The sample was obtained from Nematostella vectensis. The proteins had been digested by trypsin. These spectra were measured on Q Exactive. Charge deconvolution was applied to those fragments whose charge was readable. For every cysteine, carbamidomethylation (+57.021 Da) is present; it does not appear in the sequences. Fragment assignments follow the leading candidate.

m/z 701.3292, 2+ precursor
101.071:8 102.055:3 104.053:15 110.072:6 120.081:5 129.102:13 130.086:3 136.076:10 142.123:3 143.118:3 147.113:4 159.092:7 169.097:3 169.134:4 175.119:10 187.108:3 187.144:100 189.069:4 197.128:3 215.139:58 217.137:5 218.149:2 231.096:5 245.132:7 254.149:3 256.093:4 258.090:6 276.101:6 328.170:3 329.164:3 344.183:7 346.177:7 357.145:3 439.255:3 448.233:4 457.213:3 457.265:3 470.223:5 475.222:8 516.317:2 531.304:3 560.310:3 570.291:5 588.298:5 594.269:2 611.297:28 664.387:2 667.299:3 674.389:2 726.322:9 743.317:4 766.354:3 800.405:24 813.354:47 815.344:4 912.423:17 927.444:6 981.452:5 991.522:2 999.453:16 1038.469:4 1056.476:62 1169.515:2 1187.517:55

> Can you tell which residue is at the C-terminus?
Arginine (R)

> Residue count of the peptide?
Its length is 12 residues.

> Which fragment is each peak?
175.12: y1
448.23: y3
611.30: y4
726.32: y5
813.35: y6
912.42: y7
999.45: y8
1056.48: y9
1187.52: y10
215.14: b2
346.18: b3
981.45: y8-H2O
1038.47: y9-H2O
1169.52: y10-H2O
197.13: b2-H2O
328.17: b3-H2O
187.14: a2
169.10: int(SV-H2O)
187.11: int(SV)
189.07: int(MG)
217.14: int(LM-CO)
245.13: int(LM)
258.09: int(MGS-H2O)
276.10: int(MGS)
104.05: Imm-M
136.08: Imm-Y

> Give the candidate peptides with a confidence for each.
1. TLMGSVSDYCIR (99%)

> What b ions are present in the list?
b2 and b3.

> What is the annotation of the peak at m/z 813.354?
The peak at m/z 813.354 is y6: the last 6 residues (SDYCIR), charge 1+.

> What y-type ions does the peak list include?
y1, y3, y4, y5, y6, y7, y8, y9 and y10.